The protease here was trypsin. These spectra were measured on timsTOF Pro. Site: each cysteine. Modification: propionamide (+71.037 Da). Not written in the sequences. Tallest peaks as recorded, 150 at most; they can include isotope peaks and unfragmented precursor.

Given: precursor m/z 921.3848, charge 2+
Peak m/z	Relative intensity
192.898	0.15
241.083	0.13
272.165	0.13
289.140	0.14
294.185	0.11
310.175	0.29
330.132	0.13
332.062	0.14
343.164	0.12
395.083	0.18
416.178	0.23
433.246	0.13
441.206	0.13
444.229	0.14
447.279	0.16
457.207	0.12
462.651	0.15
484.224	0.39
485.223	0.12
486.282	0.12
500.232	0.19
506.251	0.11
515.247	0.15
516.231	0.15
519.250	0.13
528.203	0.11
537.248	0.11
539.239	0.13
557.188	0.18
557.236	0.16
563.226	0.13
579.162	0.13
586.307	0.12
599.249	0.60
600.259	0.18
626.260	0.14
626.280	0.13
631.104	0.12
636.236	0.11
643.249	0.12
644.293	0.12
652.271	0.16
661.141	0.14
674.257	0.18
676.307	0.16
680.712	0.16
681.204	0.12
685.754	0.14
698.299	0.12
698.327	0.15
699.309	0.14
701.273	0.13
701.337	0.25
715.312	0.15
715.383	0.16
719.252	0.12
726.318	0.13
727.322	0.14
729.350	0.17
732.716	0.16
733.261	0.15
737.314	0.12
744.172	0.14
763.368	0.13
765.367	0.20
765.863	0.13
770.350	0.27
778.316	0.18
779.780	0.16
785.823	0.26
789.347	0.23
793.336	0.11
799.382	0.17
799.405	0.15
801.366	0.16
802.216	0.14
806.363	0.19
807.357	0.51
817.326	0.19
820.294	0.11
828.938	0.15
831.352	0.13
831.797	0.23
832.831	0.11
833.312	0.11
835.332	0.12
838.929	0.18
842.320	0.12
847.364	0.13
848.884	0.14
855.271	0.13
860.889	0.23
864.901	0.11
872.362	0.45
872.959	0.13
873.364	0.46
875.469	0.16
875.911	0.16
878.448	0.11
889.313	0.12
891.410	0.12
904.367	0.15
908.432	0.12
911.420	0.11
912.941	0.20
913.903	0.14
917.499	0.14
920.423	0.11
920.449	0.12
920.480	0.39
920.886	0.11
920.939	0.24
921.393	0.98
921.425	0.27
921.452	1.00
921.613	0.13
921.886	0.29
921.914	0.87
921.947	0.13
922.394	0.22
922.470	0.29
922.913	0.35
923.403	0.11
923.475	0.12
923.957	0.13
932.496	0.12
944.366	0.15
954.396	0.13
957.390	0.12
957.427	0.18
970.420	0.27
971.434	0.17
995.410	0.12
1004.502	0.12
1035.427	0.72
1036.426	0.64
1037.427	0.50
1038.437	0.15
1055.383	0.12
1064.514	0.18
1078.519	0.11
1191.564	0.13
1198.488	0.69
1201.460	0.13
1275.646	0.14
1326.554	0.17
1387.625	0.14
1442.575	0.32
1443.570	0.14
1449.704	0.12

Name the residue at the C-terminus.
Lysine (K)

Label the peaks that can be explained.
y2+ +YK at 310.175 | y3+ +C at 484.224 | y4+ +D at 599.249 | y5+ +V at 698.327 | y6+ +C at 872.362 | y7+ +Y at 1035.427 | y8+ +Y at 1198.488 | y9+ +Q at 1326.554 | y11++ +ED at 785.823 | b3+ +TAV at 272.165 | b5+ +ED at 516.231 | b6+ +Q at 644.293 | b7+ +Y at 807.357 | b8+ +Y at 970.420 | b6-H2O+ at 626.280 | b7-H2O+ at 789.347 | prec++ at 921.393 | y3+ isotope at 485.223 | y6+ isotope at 873.364 | y7+ isotope at 1036.426 | y7+ 2nd isotope at 1037.427 | y7+ 3rd isotope at 1038.437

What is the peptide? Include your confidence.
TAVEDQYYCVDCYK
Match confidence: very strong

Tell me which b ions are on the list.
b3, b5, b6, b7 and b8.

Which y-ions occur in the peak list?
y2, y3, y4, y5, y6, y7, y8, y9 and y11.

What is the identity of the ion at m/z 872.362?
Peak m/z 872.362 -> y6+: the last 6 residues (CVDCYK), charge 1+.